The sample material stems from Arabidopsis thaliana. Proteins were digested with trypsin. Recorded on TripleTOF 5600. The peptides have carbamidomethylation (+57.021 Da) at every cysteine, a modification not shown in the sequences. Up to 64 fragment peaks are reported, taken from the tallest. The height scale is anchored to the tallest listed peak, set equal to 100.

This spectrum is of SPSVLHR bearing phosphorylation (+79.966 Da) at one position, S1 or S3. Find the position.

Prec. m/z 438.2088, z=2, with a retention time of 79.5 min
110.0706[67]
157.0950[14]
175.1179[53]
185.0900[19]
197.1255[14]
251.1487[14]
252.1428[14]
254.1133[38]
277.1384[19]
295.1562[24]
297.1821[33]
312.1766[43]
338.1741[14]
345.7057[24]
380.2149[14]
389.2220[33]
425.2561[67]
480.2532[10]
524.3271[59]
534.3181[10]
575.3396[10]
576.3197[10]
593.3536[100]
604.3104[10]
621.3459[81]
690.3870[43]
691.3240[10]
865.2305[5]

The modified site is S3, giving SPS[Phospho]VLHR. With the modification on S3 there is a fit to b2 at 185.0900 and y5 at 691.3240; with it on S1 there is not.

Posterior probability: 99%
Peaks accounted for: 175.1179: y1, 312.1766: y2, 425.2561: y3, 524.3271: y4, 691.3240: y5, 185.0900: b2, 593.3536: y5-H3PO4, 345.7057: y6-H3PO4^2, 254.1133: b3-H3PO4, 157.0950: a2, 389.2220: parent-H3PO4^2, 251.1487: LH internal, 110.0706: immonium H